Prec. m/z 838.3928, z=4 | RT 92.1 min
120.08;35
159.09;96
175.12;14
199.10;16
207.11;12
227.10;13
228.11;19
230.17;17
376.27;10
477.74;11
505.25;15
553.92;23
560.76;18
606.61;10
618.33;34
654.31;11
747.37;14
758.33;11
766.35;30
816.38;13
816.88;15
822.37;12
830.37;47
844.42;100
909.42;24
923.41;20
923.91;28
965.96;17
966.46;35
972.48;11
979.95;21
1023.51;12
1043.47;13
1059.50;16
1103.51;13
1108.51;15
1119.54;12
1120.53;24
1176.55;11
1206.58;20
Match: (tmt)-RSEC(cam)SRDQGPEQWLWSFQPELGC(cam)LR
Certainty: 0.99
Error: -15.0 ppm
Backbone bonds with an ion: 13 of 24
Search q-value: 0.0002
From protein: Plexin-B1 (Plxnb1, Q8CJH3)
Residues: 511-535
Residues whose order the peaks leave open: R1-D7, Q8-E11, G22-L24
Fragment annotation: 120.08 is immonium F, 159.09 is immonium W, 175.12 is y1, 199.10 is internal PE-CO, 227.10 is internal PE, 230.17 is whole tag, 477.74 is y8-H2O++, 505.25 is y4, 553.92 is b12+++, 560.76 is b7++, 618.33 is y5, 747.37 is y6, 766.35 is b11++, 830.37 is b12++, 844.42 is y7, 923.41 is b13++, 923.91 is b13++ isotope, 965.96 is y15-H2O++, 966.46 is y15-H2O++ isotope, 972.48 is y8, 979.95 is b14++, 1043.47 is y17-NH3++, 1103.51 is b7-NH3, 1119.54 is y9, 1120.53 is b7, 1206.58 is y10

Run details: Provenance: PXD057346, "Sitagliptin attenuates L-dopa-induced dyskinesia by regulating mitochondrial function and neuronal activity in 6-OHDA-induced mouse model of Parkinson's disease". In terms of species, the sample is from Mus musculus. Sample conditions: run type: fraction series; material: striatum; mixed conditions: vehicle + L-dopa and sitagliptin + L-dopa; fraction: fraction 07. The digestion used trypsin. The instrument in this experiment was Orbitrap Exploris 240; ions were fragmented by HCD.